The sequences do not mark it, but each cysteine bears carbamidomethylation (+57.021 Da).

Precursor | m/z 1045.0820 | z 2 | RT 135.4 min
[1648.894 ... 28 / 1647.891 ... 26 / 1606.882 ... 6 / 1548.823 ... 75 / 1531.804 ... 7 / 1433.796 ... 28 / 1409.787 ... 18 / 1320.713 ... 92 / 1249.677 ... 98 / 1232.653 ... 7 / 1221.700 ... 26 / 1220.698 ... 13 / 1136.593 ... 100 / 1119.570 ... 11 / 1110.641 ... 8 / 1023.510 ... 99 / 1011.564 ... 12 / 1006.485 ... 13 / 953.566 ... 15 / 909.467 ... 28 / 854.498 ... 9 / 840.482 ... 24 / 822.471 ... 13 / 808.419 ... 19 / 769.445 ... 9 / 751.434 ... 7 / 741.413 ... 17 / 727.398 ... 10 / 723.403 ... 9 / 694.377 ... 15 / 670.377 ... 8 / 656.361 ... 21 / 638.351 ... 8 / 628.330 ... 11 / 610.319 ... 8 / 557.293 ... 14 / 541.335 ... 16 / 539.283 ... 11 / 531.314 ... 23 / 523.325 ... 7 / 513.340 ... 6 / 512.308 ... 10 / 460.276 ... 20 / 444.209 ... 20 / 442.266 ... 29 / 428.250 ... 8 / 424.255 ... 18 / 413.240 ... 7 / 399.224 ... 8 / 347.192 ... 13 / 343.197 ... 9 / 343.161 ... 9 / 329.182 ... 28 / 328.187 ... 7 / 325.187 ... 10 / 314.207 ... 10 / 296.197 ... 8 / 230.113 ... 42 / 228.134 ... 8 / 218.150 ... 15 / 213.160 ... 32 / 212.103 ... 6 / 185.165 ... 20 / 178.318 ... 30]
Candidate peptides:
1. VLTQVDLALINTNYALEAK (99%)
Elemental formula: C94H157N23O30 | Calculated monoisotopic mass: 2088.1467 Da | Error: +1.3 ppm | Intensity explained: 83% | Observed mass: 2088.149 Da | Residues the ladder does not order: V1-L2, A18-K19
Peak labels:
[1648.894 ... 28 <y15 M+1> / 1647.891 ... 26 <y15> / 1606.882 ... 6 <?> / 1548.823 ... 75 <y14> / 1531.804 ... 7 <y14-NH3> / 1433.796 ... 28 <y13> / 1409.787 ... 18 <?> / 1320.713 ... 92 <y12> / 1249.677 ... 98 <y11> / 1232.653 ... 7 <y11-NH3> / 1221.700 ... 26 <?> / 1220.698 ... 13 <?> / 1136.593 ... 100 <y10> / 1119.570 ... 11 <y10-NH3> / 1110.641 ... 8 <?> / 1023.510 ... 99 <y9> / 1011.564 ... 12 <?> / 1006.485 ... 13 <y9-NH3> / 953.566 ... 15 <b9> / 909.467 ... 28 <y8> / 854.498 ... 9 <?> / 840.482 ... 24 <b8> / 822.471 ... 13 <b8-H2O> / 808.419 ... 19 <y7> / 769.445 ... 9 <b7> / 751.434 ... 7 <b7-H2O> / 741.413 ... 17 <?> / 727.398 ... 10 <?> / 723.403 ... 9 <?> / 694.377 ... 15 <y6> / 670.377 ... 8 <?> / 656.361 ... 21 <b6> / 638.351 ... 8 <b6-H2O> / 628.330 ... 11 <?> / 610.319 ... 8 <?> / 557.293 ... 14 <?> / 541.335 ... 16 <b5> / 539.283 ... 11 <?> / 531.314 ... 23 <y5> / 523.325 ... 7 <b5-H2O> / 513.340 ... 6 <a5> / 512.308 ... 10 <?> / 460.276 ... 20 <y4> / 444.209 ... 20 <int. TQVD> / 442.266 ... 29 <b4> / 428.250 ... 8 <?> / 424.255 ... 18 <b4-H2O> / 413.240 ... 7 <int. DLAL> / 399.224 ... 8 <int. VDLA> / 347.192 ... 13 <y3> / 343.197 ... 9 <int. LTQ> / 343.161 ... 9 <int. QVD> / 329.182 ... 28 <y3-H2O> / 328.187 ... 7 <int. VDL> / 325.187 ... 10 <int. LTQ-H2O> / 314.207 ... 10 <b3> / 296.197 ... 8 <b3-H2O> / 230.113 ... 42 <int. TQ> / 228.134 ... 8 <int. QV> / 218.150 ... 15 <y2> / 213.160 ... 32 <b2> / 212.103 ... 6 <int. TQ-H2O> / 185.165 ... 20 <a2> / 178.318 ... 30 <?>]

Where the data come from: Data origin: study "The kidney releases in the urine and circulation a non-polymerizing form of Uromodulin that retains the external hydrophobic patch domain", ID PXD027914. Recorded for this sample: organism: Homo sapiens; method: Orbitrap Fusion Lumos, trypsin digest, EThcD. Proteins were proteolysed with trypsin. The fragmentation method was HCD.